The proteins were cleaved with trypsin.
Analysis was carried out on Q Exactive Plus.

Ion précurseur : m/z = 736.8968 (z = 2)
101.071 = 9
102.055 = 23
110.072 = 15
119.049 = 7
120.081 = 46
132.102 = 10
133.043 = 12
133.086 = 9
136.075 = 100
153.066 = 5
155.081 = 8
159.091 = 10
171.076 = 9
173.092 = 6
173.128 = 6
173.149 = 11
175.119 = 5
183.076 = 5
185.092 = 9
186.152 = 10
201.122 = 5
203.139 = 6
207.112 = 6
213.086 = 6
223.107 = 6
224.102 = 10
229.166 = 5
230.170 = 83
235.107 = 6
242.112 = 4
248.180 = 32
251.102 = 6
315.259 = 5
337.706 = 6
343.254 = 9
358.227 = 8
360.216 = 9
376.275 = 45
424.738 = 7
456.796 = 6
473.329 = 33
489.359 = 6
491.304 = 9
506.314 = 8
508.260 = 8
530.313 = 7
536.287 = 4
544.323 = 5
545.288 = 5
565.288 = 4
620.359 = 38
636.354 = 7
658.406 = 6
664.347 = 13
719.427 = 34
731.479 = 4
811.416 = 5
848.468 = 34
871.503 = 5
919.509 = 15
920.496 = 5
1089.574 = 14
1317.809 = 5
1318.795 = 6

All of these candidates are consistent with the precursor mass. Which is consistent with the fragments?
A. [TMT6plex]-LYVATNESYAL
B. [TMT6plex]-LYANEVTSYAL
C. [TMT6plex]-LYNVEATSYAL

Pick C, [TMT6plex]-LYNVEATSYAL.

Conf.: firm
Annotation: imm E = 102.055; y1 = 132.102; imm Y = 136.075; y2 = 203.139; cleaved tag = 230.170; a1 = 315.259; b1 = 343.254; b2 = 506.314; b3 = 620.359; b4 = 719.427; b5 = 848.468; b6 = 919.509; b8-H2O = 1089.574